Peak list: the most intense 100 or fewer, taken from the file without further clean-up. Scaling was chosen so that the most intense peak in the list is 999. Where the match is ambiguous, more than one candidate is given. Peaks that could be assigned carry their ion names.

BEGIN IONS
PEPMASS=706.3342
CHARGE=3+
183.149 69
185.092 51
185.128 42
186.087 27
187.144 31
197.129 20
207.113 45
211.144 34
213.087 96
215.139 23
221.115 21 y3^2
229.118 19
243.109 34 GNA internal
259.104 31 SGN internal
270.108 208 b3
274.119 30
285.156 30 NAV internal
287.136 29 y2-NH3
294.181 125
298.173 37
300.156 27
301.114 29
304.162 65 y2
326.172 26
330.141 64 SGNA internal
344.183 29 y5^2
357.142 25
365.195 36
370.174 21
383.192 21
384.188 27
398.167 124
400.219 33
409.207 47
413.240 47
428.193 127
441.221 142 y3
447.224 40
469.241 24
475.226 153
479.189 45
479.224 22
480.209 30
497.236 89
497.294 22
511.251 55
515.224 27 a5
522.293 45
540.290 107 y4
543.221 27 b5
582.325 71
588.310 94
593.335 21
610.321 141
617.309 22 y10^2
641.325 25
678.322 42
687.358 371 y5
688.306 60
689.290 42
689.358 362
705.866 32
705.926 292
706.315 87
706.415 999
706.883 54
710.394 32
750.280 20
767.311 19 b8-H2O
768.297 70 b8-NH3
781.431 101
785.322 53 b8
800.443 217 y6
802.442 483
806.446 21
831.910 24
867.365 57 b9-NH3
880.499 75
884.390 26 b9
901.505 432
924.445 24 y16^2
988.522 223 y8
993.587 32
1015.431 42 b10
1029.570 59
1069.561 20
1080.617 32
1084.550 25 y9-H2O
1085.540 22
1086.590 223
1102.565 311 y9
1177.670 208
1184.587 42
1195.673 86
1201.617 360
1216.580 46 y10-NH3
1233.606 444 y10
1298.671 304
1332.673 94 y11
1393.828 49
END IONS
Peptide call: GPDWSGNAVMNSTIFVHER, confident
Modified residues: none; Chemical formula: C92H137N27O29S; Calculated mass: 2115.9796 Da; Error: +0.5 ppm; Bonds covered: 11 of 18; Protein's organism: Saccharomyces cerevisiae; Observed mass: 2115.981 Da; Order not fixed by the main ion series: G1-D3, W4-S5, G6-A8, S12-T13, E18-R19

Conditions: Sample: Saccharomyces cerevisiae. The sample: material: affinity pull-down eluate. Proteolysis was carried out with trypsin. The peptides were measured on Orbitrap Fusion Lumos. Fragment peaks have been charge-reduced to 1+ wherever their charge could be determined.